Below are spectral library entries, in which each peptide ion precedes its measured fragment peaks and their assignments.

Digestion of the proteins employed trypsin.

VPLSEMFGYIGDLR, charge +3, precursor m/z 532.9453
mz 120.081, rel 731, assignment immonium F;
mz 129.102, rel 185;
mz 136.076, rel 962, assignment immonium Y;
mz 143.118, rel 579, assignment internal IG-CO;
mz 147.113, rel 81;
mz 157.134, rel 85;
mz 159.113, rel 592;
mz 171.113, rel 361, assignment internal IG;
mz 175.119, rel 245, assignment y1;
mz 187.072, rel 182;
mz 187.108, rel 147;
mz 193.097, rel 104;
mz 231.097, rel 125;
mz 239.096, rel 85;
mz 244.166, rel 339;
mz 249.159, rel 80;
mz 258.109, rel 221;
mz 286.141, rel 149, assignment internal IGD;
mz 288.203, rel 999, assignment y2;
mz 300.156, rel 170;
mz 427.218, rel 100, assignment internal PLSE;
mz 460.251, rel 759, assignment y4;
mz 526.286, rel 109, assignment b5;
mz 558.257, rel 101, assignment internal PLSEM;
mz 563.816, rel 227;
mz 573.336, rel 420, assignment y5;
mz 650.400, rel 200;
mz 657.329, rel 149, assignment b6;
mz 705.864, rel 214;
mz 713.392, rel 139;
mz 736.402, rel 94, assignment y6;
mz 749.394, rel 138;
mz 793.421, rel 222, assignment y7;
mz 797.469, rel 452;
mz 861.416, rel 161, assignment b8;
mz 896.550, rel 252;
mz 1025.582, rel 239;
mz 1126.626, rel 436;
mz 1139.557, rel 85;
mz 1167.565, rel 116
Confidence: 0.90